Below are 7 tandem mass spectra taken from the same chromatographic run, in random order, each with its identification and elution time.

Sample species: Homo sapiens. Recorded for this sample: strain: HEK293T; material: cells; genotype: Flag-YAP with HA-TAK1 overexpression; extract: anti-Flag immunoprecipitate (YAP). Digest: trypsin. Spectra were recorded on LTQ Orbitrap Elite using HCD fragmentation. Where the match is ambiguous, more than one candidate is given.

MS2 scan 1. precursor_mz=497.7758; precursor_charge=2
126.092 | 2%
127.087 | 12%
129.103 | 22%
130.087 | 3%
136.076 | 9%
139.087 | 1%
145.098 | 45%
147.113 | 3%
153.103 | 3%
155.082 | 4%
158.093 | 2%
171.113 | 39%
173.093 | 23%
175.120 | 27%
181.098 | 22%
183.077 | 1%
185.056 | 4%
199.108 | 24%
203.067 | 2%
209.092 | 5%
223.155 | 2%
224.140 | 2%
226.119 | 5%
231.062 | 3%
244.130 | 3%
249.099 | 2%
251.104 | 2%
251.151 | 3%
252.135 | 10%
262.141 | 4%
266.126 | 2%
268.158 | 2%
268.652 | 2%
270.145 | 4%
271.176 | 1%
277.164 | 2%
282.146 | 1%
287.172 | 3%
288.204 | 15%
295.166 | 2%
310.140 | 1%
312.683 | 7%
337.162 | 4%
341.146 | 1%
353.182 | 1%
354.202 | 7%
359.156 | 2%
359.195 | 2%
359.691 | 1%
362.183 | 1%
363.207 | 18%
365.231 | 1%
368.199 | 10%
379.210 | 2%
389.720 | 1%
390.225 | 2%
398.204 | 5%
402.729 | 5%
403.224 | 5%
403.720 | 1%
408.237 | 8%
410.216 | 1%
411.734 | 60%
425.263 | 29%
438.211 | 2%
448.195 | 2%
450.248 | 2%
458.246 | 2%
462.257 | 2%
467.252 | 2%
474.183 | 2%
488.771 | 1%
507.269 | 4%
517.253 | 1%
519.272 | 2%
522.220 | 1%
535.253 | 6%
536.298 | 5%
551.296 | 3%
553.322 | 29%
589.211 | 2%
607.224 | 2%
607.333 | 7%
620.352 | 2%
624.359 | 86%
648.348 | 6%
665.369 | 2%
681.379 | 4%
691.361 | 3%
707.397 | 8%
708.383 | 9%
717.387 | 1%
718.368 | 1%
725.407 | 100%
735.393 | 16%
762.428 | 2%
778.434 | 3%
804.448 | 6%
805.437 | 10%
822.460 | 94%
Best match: ATPTAQHLR
Match confidence: 99%
Close rivals: none
Ions assigned: 145.098 is a2; 155.082 is b2-H2O; 158.093 is y1-NH3; 171.113 is internal TP-CO; 173.093 is b2; 175.120 is y1; 181.098 is internal TP-H2O; 199.108 is internal TP; 223.155 is internal HL-CO; 251.151 is internal HL; 252.135 is b3-H2O; 266.126 is internal QH; 268.652 is y4-NH3++; 270.145 is b3; 271.176 is y2-NH3; 277.164 is y4++; 288.204 is y2; 312.683 is y5++; 337.162 is internal AQH; 353.182 is b4-H2O; 354.202 is y6-H2O++; 363.207 is y6++; 379.210 is internal QHL; 398.204 is internal PTAQ; 402.729 is y7-H2O++; 403.224 is y7-NH3++; 408.237 is y3-NH3; 411.734 is y7++; 425.263 is y3; 438.211 is internal TAQH; 450.248 is internal AQHL; 462.257 is y8++; 488.771 is precursor-H2O++; 536.298 is y4-NH3; 553.322 is y4; 607.333 is y5-NH3; 624.359 is y5; 648.348 is internal PTAQHL; 707.397 is y6-H2O; 708.383 is y6-NH3; 725.407 is y6; 804.448 is y7-H2O; 805.437 is y7-NH3; 822.460 is y7
Retention time: 6.3 min

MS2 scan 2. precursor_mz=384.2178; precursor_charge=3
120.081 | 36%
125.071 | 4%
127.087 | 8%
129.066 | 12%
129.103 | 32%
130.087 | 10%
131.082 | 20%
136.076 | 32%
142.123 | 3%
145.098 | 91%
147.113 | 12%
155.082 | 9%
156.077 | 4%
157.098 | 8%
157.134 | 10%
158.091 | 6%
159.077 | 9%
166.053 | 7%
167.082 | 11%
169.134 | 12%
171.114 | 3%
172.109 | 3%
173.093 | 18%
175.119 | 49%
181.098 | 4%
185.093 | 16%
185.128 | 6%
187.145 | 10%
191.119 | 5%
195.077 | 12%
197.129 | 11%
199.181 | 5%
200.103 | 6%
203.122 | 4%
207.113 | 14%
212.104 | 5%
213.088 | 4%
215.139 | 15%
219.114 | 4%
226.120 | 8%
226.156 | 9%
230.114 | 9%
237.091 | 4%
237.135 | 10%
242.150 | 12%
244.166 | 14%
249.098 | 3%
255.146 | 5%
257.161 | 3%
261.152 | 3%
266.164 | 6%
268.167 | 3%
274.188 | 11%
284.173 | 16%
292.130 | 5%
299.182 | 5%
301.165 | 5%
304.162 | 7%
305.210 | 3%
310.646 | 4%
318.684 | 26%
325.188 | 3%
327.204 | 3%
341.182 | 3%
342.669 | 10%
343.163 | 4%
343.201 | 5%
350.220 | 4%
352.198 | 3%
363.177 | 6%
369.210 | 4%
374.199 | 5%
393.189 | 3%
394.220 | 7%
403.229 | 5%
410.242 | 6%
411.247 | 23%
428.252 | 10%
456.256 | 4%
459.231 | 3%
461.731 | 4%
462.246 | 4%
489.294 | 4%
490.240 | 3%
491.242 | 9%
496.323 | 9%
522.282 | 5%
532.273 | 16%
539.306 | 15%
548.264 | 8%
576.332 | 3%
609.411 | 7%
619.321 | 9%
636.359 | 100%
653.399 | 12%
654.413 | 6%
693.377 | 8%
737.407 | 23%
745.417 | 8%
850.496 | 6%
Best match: TAGALTPQHVR
Match confidence: 99%
Close rivals: none
Ions assigned: 145.098 is a2; 155.082 is b2-H2O; 158.091 is y1-NH3; 173.093 is b2; 175.119 is y1; 200.103 is internal AGA; 212.104 is b3-H2O; 230.114 is b3; 242.150 is internal GAL; 257.161 is y2-NH3; 274.188 is y2; 318.684 is y5++; 343.201 is internal GALT; 363.177 is internal PQH; 369.210 is y6++; 394.220 is y3-NH3; 411.247 is y3; 462.246 is internal PQHV; 522.282 is y4-NH3; 539.306 is y4; 636.359 is y5; 737.407 is y6; 850.496 is y7
Retention time: 9.1 min

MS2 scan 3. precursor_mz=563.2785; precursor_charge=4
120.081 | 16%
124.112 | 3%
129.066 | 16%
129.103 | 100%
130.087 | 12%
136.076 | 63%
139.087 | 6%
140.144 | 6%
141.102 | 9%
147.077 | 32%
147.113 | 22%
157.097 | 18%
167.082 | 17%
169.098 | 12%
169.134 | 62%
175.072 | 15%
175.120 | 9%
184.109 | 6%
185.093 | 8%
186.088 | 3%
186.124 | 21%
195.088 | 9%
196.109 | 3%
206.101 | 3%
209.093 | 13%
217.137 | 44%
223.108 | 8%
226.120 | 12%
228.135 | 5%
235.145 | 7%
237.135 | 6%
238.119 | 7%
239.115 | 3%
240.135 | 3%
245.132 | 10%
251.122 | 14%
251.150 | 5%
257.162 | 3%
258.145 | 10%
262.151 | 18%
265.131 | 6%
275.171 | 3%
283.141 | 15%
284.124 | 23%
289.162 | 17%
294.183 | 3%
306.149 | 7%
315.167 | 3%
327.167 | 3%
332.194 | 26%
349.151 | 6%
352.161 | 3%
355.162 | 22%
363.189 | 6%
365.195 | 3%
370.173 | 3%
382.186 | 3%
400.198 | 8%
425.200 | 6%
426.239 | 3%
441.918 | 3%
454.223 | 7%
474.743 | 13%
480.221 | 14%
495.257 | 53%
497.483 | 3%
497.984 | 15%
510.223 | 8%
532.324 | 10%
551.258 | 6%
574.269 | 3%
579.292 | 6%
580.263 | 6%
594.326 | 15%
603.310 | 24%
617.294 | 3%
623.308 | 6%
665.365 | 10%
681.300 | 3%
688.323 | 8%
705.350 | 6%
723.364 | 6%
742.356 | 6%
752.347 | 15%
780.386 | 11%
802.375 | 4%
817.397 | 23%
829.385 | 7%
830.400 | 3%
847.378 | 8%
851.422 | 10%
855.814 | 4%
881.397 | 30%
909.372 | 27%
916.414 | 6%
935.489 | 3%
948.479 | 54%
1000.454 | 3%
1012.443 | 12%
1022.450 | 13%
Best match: SSYVHGGLDSNGKPADAVYGQK
Match confidence: 99%
Close rivals: none
Ions assigned: 129.103 is y1-H2O; 130.087 is y1-NH3; 136.076 is immonium Y; 147.077 is a2; 147.113 is y1; 175.072 is b2; 228.135 is internal GGL; 257.162 is y2-H2O; 258.145 is y2-NH3; 275.171 is y2; 284.124 is internal PAD; 315.167 is y3-NH3; 332.194 is y3; 349.151 is internal YGQ; 355.162 is internal PADA; 365.195 is internal HGGL; 382.186 is y7-NH3++; 400.198 is internal YVH; 474.743 is y9++; 495.257 is y4; 574.269 is b5; 594.326 is y5; 617.294 is internal PADAVY; 665.365 is y6; 780.386 is y7; 830.400 is y17-NH3++; 851.422 is y8; 916.414 is b9; 948.479 is y9
Retention time: 25.5 min

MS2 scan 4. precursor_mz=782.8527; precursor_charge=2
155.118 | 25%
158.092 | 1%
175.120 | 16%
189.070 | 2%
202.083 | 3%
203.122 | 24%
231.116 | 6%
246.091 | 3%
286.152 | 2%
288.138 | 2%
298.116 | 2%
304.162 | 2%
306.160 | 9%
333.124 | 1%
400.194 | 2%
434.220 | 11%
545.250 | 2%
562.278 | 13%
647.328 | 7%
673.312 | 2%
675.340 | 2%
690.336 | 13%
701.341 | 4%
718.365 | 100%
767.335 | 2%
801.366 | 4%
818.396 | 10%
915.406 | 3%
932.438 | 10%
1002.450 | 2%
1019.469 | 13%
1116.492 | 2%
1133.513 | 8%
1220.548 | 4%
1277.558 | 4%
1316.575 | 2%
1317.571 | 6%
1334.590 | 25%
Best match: VMGGSNSNQQQQMR
Match confidence: 99%
Close rivals: none
Ions assigned: 158.092 is y1-NH3; 175.120 is y1; 189.070 is internal MG; 202.083 is internal SN; 203.122 is a2; 231.116 is b2; 246.091 is internal MGG; 288.138 is b3; 306.160 is y2; 333.124 is internal MGGS; 434.220 is y3; 545.250 is y4-NH3; 562.278 is y4; 673.312 is y5-NH3; 690.336 is y5; 801.366 is y6-NH3; 818.396 is y6; 915.406 is y7-NH3; 932.438 is y7; 1002.450 is y8-NH3; 1019.469 is y8; 1116.492 is y9-NH3; 1133.513 is y9; 1220.548 is y10; 1277.558 is y11; 1316.575 is y12-H2O; 1317.571 is y12-NH3; 1334.590 is y12
Retention time: 7.5 min

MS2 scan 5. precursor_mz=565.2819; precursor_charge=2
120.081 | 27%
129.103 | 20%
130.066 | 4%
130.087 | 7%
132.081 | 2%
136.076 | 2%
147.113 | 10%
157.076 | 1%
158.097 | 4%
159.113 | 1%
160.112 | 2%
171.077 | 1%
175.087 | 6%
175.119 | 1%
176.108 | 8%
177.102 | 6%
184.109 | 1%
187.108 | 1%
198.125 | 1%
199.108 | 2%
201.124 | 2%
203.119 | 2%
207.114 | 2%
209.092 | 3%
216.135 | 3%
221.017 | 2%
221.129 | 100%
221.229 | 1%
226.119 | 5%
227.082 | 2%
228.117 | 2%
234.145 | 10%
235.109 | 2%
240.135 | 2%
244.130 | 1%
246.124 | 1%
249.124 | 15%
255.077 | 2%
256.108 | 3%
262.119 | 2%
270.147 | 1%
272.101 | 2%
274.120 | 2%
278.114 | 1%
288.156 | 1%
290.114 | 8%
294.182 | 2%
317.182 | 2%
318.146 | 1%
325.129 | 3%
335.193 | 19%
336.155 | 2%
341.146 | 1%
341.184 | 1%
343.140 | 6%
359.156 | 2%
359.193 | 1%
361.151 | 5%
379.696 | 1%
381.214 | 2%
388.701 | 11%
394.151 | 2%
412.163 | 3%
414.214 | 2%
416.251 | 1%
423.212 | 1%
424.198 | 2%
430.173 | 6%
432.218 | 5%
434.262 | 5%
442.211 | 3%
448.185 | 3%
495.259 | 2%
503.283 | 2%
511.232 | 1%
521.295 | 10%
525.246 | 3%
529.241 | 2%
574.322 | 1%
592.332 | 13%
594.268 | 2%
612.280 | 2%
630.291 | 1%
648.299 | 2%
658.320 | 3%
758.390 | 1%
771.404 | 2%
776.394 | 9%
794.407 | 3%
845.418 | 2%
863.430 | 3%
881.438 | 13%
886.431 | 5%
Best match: TFSW[Oxidation]ASVTSK
Match confidence: 90%
Close rivals: none
Ions assigned: 120.081 is immonium F; 129.103 is y1-H2O; 130.087 is y1-NH3; 147.113 is y1; 159.113 is internal SV-CO; 187.108 is internal SV; 201.124 is internal VT; 207.114 is internal FS-CO; 216.135 is y2-H2O; 221.129 is a2; 234.145 is y2; 235.109 is internal FS; 246.124 is internal W[Oxidation]A-CO; 249.124 is b2; 262.119 is internal SW[Oxidation]-CO; 274.120 is internal W[Oxidation]A; 288.156 is y6-NH3++; 290.114 is internal SW[Oxidation]; 317.182 is y3-H2O; 318.146 is b3-H2O; 335.193 is y3; 336.155 is b3; 343.140 is internal SW[Oxidation]A-H2O; 359.193 is internal ASVT; 361.151 is internal SW[Oxidation]A; 388.701 is y7-H2O++; 416.251 is y4-H2O; 432.218 is y8-H2O++; 434.262 is y4; 448.185 is internal SW[Oxidation]AS; 503.283 is y5-H2O; 521.295 is y5; 574.322 is y6-H2O; 592.332 is y6; 776.394 is y7-H2O; 794.407 is y7; 863.430 is y8-H2O; 881.438 is y8
Retention time: 28.5 min

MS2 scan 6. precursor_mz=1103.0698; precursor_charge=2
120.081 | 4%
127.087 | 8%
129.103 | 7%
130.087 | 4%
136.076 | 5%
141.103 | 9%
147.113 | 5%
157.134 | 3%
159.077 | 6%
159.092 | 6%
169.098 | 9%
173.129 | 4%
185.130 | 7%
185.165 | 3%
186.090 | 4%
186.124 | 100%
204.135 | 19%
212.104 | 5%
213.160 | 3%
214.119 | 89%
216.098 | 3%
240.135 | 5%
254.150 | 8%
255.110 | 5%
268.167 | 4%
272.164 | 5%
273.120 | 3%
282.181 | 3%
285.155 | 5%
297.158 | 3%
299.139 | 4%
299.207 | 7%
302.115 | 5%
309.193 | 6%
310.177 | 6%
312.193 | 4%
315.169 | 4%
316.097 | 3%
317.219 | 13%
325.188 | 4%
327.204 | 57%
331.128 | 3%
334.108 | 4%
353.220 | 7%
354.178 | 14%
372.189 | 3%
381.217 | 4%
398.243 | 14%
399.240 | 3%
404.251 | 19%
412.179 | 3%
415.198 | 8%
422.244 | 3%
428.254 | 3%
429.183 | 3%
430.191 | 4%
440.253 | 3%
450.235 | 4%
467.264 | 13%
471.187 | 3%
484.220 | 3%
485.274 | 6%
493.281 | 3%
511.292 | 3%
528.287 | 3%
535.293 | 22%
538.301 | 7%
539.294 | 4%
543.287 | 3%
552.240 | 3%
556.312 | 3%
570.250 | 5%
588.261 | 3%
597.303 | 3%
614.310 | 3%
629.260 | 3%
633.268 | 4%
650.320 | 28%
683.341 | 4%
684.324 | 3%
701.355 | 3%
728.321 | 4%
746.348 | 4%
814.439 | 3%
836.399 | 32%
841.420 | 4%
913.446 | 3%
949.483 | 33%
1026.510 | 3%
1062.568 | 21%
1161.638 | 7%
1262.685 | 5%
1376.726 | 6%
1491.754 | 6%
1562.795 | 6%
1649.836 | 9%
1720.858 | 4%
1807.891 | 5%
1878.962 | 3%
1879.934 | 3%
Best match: NVLASASADNTVILWDMSLGK
Match confidence: 99%
Close rivals: none
Ions assigned: 129.103 is y1-H2O; 130.087 is y1-NH3; 147.113 is y1; 157.134 is internal LA-CO; 159.077 is internal AS; 159.092 is immonium W; 185.130 is internal LA; 185.165 is internal VL-CO; 186.124 is a2; 204.135 is y2; 213.160 is internal VL; 214.119 is b2; 216.098 is internal NT; 297.158 is internal NTV-H2O; 299.207 is a3; 302.115 is internal WD; 309.193 is b3-H2O; 310.177 is b3-NH3; 315.169 is internal NTV; 316.097 is internal DMS-H2O; 317.219 is y3; 327.204 is b3; 331.128 is internal DNT; 334.108 is internal DMS; 381.217 is b4-NH3; 398.243 is b4; 404.251 is y4; 415.198 is internal LWD; 428.254 is internal NTVI; 430.191 is internal DNTV; 467.264 is b5-H2O; 485.274 is b5; 535.293 is y5; 538.301 is b6-H2O; 556.312 is b6; 650.320 is y6; 836.399 is y7; 949.483 is y8; 1062.568 is y9; 1161.638 is y10; 1262.685 is y11; 1376.726 is y12; 1491.754 is y13; 1562.795 is y14; 1649.836 is y15; 1720.858 is y16; 1807.891 is y17
Retention time: 67.0 min

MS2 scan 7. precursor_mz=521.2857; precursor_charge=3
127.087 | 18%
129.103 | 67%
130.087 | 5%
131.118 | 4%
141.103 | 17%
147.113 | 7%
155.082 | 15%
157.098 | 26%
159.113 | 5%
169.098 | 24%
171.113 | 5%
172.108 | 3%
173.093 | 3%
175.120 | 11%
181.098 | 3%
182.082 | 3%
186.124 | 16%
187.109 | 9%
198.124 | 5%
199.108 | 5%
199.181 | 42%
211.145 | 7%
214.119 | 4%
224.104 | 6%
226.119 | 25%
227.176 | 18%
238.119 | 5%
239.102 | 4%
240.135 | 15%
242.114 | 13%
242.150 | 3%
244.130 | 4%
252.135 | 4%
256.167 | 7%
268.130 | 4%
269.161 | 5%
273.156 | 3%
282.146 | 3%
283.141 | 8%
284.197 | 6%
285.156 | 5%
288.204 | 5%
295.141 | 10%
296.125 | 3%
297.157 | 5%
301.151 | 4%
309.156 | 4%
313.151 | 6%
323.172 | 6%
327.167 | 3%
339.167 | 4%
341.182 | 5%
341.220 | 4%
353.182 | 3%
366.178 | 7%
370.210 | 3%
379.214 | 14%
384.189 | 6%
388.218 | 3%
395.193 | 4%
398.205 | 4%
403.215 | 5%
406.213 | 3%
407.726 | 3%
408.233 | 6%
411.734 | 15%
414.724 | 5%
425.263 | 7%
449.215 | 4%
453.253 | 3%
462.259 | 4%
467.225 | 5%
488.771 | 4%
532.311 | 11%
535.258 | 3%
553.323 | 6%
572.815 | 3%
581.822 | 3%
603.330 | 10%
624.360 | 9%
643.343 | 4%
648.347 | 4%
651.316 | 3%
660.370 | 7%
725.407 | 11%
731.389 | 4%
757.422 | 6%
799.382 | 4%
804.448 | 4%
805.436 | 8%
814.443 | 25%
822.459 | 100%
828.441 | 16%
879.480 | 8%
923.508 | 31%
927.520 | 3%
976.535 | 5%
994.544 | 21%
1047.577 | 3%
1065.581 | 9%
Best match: GVVSGPAATPTAQHLR
Match confidence: 99%
Close rivals: none
Ions assigned: 127.087 is internal GP-CO; 129.103 is a2; 141.103 is internal PA-CO; 155.082 is internal GP; 157.098 is b2; 159.113 is internal VS-CO; 169.098 is internal PA; 171.113 is internal TP-CO; 173.093 is internal AT; 175.120 is y1; 181.098 is internal TP-H2O; 187.109 is internal VS; 199.108 is internal TP; 224.104 is internal SGP-H2O; 226.119 is internal GPA; 240.135 is internal PAA; 242.114 is internal SGP; 244.130 is internal VSG; 256.167 is b3; 283.141 is internal TAQ-H2O; 288.204 is y2; 297.157 is internal GPAA; 301.151 is internal TAQ; 313.151 is internal SGPA; 341.182 is internal VSGP; 398.205 is internal PTAQ; 408.233 is y3-NH3; 411.734 is y7++; 425.263 is y3; 453.253 is y8-H2O++; 462.259 is y8++; 488.771 is y9-H2O++; 553.323 is y4; 572.815 is y11-H2O++; 581.822 is y11++; 624.360 is y5; 648.347 is internal PTAQHL; 725.407 is y6; 804.448 is y7-H2O; 805.436 is y7-NH3; 822.459 is y7; 923.508 is y8; 976.535 is y9-H2O; 994.544 is y9; 1047.577 is y10-H2O; 1065.581 is y10
Retention time: 22.3 min